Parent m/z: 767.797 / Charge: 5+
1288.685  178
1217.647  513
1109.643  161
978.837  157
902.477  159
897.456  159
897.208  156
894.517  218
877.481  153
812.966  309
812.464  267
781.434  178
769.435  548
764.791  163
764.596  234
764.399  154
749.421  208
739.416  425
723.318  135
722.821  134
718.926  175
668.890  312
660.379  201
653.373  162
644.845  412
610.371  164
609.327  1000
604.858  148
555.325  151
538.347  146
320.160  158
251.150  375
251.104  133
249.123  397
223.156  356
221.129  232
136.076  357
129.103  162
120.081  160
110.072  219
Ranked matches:
  HIVFLEYESSEKEKDTFESTVQVSKLQDLIHR, probability 0.90
PTMs: none; Molecular formula: C171H268N44O56; Theoretical neutral mass: 3833.9476 Da; Matched intensity: 56%; Protein match: Phosphatidylinositol-3,5-bisphosphate 3-phosphatase MTMR14 (MTMR14, Q8NCE2); Residues: 88-119
Matched peaks:
ion	m/z
imm(H)	110.072
imm(F)	120.081
imm(Y)	136.076
int TF-CO	221.129
a2	223.156
int TF	249.123
b2	251.150
y4	538.347
y9^2	555.325
y10^2	604.858
b5	610.371
y5	653.373
y11-NH3^2	660.379
y11^2	668.890
b6	739.416
precursor-NH3^5	764.399
precursor-NH3^5 M+1	764.596
precursor-NH3^5 M+2	764.791
y6	781.434
y14^2	812.464
y14^2 M+1	812.966
y7	894.517
b7	902.477
y9	1109.643

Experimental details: Species sampled: Homo sapiens. The digest was prepared with trypsin. Fragmentation mode: HCD.